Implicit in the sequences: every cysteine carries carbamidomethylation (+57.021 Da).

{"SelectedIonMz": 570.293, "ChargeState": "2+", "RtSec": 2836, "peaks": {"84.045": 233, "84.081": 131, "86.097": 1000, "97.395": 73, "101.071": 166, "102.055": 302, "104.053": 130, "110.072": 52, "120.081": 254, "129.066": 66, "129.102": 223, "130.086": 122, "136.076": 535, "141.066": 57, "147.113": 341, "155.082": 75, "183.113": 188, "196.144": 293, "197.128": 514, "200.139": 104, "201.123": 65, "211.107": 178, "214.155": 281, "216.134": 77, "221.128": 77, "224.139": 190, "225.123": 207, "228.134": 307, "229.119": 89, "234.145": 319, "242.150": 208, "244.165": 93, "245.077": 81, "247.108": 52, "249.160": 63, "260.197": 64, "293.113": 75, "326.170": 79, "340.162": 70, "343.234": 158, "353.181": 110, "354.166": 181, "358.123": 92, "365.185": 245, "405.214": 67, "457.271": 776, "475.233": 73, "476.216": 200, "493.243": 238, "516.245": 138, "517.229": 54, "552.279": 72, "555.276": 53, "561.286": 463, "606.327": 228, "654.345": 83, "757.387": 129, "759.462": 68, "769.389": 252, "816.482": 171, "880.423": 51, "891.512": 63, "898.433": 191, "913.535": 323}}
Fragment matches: 147.113 (y1 +K), 234.145 (y2 +S), 365.185 (y3 +M), 493.243 (y4 +Q), 606.327 (y5 +I), 769.389 (y6 +Y), 898.433 (y7 +E), 242.150 (b2 +QL), 129.102 (y1-H2O), 130.086 (y1-NH3), 216.134 (y2-H2O), 475.233 (y4-H2O), 476.216 (y4-NH3), 880.423 (y7-H2O), 224.139 (b2-H2O), 225.123 (b2-NH3), 353.181 (b3-H2O), 354.166 (b3-NH3), 516.245 (b4-H2O), 517.229 (b4-NH3), 757.387 (b6-H2O), 101.071 (a1), 214.155 (a2), 561.286 (parent-H2O(2+)), 293.113 (int. EY), 405.214 (int. YIQ), 84.045 (Imm-E-H2O), 84.081 (Imm-K-NH3), 86.097 (Imm-L/I), 102.055 (Imm-E), 104.053 (Imm-M), 136.076 (Imm-Y)
Match: QLEYIQMSK, 99%
Modifications: none | Molecular formula: C50H82N12O16S | Theoretical neutral mass: 1138.5692 Da | Bonds covered: 7 of 8 | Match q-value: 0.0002 | Protein: acid phosphatase (PLOB_00014427, A0ABN8R7T8) | Taxon: Porites lobata | Precursor neutral mass: 1138.571 Da | Order not shown by the fragments: Q1-L2

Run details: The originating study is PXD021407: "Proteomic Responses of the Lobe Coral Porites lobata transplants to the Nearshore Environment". Taxon: Porites lobata. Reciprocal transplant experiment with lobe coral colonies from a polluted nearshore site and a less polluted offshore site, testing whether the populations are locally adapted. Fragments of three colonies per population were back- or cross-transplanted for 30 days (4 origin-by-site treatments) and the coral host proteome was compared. Recorded for this sample: material: coral fragment; extract: host S9 post-mitochondrial protein fraction, tryptic digest. Digest: trypsin. Spectra were recorded on Q Exactive using HCD fragmentation.